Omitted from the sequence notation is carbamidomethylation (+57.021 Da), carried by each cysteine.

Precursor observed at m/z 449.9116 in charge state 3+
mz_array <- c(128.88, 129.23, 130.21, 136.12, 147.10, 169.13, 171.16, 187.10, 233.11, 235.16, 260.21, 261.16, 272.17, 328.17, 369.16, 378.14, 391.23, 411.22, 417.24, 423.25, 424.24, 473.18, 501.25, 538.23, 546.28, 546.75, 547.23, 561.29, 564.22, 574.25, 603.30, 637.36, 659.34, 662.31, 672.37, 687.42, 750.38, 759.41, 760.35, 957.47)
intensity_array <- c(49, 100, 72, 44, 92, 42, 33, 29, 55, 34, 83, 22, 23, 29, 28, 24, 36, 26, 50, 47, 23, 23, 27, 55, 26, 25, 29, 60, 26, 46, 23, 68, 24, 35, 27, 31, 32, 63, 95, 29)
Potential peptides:
1) MMKPTPTGLMLK (prob. 99%)
Mods: none
Formula: C59H106N14O15S3
Calculated monoisotopic mass: 1346.7124 Da
Share of listed intensity explained: 26%
Bond coverage: 6 of 11
Protein match: thiosulfate sulfurtransferase (Tery_4532, Q10W62)
Residues whose order the peaks leave open: M1-T5, G8-L9
Peak annotations:
* 147.10 = y(1)
* 235.16 = a(2)
* 260.21 = y(2)
* 391.23 = y(3)
* 561.29 = y(5)
* 662.31 = y(6)
* 759.41 = y(7)
* 957.47 = b(9) or y(9)

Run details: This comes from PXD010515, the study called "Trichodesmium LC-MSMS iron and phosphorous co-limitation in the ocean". Material from Trichodesmium erythraeum IMS101 was analysed. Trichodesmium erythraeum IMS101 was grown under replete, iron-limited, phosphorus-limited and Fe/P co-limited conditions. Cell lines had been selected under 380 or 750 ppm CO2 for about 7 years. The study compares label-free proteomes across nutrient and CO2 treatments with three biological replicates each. Conditions of this sample: strain: IMS101. The proteins had been digested by trypsin. MS instrument: Orbitrap Fusion. Low-resolution MS/MS; allow 0.5 m/z on fragment masses.